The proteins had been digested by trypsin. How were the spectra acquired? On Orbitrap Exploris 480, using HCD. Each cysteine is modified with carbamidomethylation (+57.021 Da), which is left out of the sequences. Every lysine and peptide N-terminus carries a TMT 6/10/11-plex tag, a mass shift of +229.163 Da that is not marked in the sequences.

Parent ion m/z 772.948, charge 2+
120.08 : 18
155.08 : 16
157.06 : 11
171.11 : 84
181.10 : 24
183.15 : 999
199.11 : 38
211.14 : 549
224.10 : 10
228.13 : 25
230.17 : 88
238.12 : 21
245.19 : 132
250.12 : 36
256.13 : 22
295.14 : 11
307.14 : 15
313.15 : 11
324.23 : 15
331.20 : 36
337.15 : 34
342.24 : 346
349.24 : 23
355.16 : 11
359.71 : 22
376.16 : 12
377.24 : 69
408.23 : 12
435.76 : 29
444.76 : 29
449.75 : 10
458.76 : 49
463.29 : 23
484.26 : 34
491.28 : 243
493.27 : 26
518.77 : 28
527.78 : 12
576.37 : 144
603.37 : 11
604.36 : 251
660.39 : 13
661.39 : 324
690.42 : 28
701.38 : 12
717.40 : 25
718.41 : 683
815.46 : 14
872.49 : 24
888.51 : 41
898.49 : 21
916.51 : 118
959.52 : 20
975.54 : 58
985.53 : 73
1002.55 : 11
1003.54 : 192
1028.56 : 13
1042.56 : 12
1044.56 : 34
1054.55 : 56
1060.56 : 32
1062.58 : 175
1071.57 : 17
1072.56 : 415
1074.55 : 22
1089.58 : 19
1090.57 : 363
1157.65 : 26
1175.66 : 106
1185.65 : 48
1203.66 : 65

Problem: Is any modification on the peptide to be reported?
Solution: None.

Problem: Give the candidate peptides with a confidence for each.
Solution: FNIGGPTSSIPIL
ID confidence: 0.99
Competing matches: none

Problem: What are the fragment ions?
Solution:
| m/z | ion |
|---|---|
| 245.19 | y2 |
| 342.24 | y3 |
| 377.24 | b1 |
| 491.28 | b2 |
| 604.36 | b3 |
| 661.39 | b4 |
| 718.41 | b5 |
| 815.46 | b6 |
| 916.51 | b7 |
| 1003.54 | b8 |
| 1090.57 | b9 |
| 1203.66 | b10 |
| 324.23 | y3-H2O |
| 701.38 | b5-NH3 |
| 898.49 | b7-H2O |
| 985.53 | b8-H2O |
| 1072.56 | b9-H2O |
| 1185.65 | b10-H2O |
| 349.24 | a1 |
| 463.29 | a2 |
| 576.37 | a3 |
| 690.42 | a5 |
| 888.51 | a7 |
| 975.54 | a8 |
| 1062.58 | a9 |
| 1175.66 | a10 |
| 155.08 | internal-GP |
| 171.11 | internal-IG |
| 181.10 | internal-PT-H2O |
| 183.15 | internal-IP-CO |
| 199.11 | internal-PT |
| 211.14 | internal-IP |
| 228.13 | internal-NI |
| 238.12 | internal-GPT-H2O |
| 256.13 | internal-GPT |
| 313.15 | internal-GGPT |
| 120.08 | immonium F |
| 230.17 | cleaved tag |

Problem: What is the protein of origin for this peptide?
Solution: Retinol-binding protein 3 (RBP3, P10745), residues 1083 to 1095.